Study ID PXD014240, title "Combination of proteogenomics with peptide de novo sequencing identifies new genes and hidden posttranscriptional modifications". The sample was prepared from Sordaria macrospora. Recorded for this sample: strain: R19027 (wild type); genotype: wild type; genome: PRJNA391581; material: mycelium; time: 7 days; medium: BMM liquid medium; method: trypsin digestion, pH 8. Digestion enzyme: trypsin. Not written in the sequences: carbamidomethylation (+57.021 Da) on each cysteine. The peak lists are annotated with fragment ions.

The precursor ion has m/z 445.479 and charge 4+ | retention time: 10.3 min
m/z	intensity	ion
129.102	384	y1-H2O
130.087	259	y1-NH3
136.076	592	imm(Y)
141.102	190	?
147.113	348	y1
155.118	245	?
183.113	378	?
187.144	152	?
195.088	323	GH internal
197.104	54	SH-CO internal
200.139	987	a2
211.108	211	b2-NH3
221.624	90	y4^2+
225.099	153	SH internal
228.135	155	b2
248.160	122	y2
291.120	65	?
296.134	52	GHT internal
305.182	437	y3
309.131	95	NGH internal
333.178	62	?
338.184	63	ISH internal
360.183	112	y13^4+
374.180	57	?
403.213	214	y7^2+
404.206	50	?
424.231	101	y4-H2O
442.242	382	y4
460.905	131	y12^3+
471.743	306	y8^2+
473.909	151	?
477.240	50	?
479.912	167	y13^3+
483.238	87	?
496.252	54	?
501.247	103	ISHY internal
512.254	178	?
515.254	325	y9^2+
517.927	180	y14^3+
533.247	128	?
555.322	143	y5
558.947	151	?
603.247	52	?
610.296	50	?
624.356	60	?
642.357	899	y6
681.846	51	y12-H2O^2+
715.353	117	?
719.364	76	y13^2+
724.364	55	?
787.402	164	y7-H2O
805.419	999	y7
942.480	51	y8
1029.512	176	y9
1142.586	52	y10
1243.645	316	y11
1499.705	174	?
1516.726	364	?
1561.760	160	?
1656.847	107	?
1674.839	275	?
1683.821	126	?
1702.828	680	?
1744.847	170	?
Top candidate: NLNGHTISHYSIHGTK
Match probability: 99%
Not ruled out: none
Modified residues: none
Molecular formula: C77H119N25O24
Calculated monoisotopic mass: 1777.8860 Da
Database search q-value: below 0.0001
Protein: Methionine aminopeptidase 2 (SMACR_05580, A0A8S8ZGL3)
Species: Sordaria macrospora
Neutral mass: 1777.887 Da
Order not shown by the fragments: N1-L2